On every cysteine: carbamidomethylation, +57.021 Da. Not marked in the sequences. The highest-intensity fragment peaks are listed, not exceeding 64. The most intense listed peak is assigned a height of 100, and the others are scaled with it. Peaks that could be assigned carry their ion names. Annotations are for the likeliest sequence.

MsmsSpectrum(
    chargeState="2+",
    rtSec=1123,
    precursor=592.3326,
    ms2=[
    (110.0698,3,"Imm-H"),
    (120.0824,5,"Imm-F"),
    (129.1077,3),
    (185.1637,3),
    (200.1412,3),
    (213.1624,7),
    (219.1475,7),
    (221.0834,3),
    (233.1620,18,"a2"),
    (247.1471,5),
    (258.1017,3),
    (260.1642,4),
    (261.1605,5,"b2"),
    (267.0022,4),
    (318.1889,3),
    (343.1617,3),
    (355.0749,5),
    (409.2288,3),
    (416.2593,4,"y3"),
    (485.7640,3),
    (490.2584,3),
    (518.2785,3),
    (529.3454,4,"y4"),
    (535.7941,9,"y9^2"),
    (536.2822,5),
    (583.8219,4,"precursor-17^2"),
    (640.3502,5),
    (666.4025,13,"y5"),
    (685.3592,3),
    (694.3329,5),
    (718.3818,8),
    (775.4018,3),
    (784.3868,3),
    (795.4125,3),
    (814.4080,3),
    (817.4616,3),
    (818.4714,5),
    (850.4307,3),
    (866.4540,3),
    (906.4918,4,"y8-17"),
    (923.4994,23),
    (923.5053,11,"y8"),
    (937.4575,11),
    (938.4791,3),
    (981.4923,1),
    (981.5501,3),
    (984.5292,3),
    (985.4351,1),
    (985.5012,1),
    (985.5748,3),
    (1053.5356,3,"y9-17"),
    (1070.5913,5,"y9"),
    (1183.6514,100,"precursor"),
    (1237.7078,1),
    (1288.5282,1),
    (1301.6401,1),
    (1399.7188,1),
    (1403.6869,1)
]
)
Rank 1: IFGAEHIQLR
Probability: 99%
Mass error: -0.2 ppm; Backbone bonds with an ion: 5 of 9; Observed mass: 1182.651 Da; Residues whose order the peaks leave open: G3-E5, Q8-R10

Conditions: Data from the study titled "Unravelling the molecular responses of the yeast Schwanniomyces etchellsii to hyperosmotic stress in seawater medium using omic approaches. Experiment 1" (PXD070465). Experimental condition: organism: Schwanniomyces etchellsii; strain: CECT 11406; material: yeast cells. The sample was digested using trypsin. Instrument = TripleTOF 6600+.